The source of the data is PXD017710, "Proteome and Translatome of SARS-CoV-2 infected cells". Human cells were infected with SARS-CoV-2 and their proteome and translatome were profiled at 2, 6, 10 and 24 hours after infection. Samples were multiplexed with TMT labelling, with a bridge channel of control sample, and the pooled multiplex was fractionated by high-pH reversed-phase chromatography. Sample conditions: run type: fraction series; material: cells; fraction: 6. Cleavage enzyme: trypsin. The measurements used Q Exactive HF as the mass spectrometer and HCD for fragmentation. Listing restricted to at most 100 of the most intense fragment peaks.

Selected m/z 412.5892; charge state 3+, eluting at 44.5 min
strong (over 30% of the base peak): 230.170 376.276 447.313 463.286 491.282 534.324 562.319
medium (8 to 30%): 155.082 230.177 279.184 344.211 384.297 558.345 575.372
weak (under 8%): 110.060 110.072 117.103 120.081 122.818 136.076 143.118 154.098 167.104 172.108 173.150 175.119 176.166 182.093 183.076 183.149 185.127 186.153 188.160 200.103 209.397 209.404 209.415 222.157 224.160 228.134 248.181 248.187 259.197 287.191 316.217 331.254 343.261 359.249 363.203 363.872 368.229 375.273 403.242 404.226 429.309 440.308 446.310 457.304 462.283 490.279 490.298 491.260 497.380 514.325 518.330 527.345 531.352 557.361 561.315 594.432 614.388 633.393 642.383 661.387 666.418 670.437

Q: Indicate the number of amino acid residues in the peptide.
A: 8 amino acid residues.

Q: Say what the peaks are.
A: 491.282 [b3]; 562.319 [b4]; 463.286 [a3]; 376.276 [y1]; 447.313 [y2]; 534.324 [a4]; 230.170 [whole tag]; 344.211 [b2]; 558.345 [y3-17]; 575.372 [y3]; 661.387 [b5]; 633.393 [a5]; 120.081 [F immonium]; 316.217 [a2]; 287.191 [b1]; 557.361 [y3-18]; 224.160 [y2^2]; 259.197 [a1]; 200.103 [internal-QA]; 359.249 [y1-17]; 228.134 [internal-VQ]; 172.108 [internal-QA-28]

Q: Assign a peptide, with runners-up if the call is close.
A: [TMT6plex]-GGFAVQAK[TMT6plex]
Confidence: confident, 99%

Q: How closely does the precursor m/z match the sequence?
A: The calculated m/z is 412.5886, so the error is +1.5 ppm.

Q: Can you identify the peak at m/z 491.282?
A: m/z 491.282, ion b3, the first 3 residues (GGF), charge 1+.

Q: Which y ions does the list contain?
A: y1, y2 and y3.

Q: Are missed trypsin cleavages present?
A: There are none.